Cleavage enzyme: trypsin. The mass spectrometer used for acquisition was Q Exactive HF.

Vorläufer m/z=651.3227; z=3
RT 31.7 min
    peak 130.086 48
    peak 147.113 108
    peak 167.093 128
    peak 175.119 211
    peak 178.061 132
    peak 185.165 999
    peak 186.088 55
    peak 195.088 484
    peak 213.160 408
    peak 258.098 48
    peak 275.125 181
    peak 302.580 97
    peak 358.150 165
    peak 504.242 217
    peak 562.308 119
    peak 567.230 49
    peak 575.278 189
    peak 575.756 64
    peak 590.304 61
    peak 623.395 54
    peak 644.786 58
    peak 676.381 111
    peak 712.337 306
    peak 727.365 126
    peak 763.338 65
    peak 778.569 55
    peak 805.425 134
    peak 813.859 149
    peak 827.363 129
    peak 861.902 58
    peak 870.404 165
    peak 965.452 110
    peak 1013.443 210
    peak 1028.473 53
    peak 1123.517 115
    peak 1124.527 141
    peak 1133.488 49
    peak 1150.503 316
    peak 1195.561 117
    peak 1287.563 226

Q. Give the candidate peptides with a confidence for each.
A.
#1 LVLTTHHHWDHAGGNEK 99%

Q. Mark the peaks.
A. 147.113 [y1]; 504.242 [y5]; 575.278 [y6]; 712.337 [y7]; 827.363 [y8]; 1013.443 [y9]; 1150.503 [y10]; 575.756 [y10 2+]; 1287.563 [y11]; 763.338 [y13 2+]; 813.859 [y14 2+]; 870.404 [y15 2+]; 213.160 [b2]; 130.086 [y1-NH3]; 185.165 [a2]; 186.088 [internal AGG]; 275.125 [internal HH]

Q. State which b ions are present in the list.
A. b2.

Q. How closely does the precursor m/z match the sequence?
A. Expected m/z 651.3222; deviation +0.7 ppm.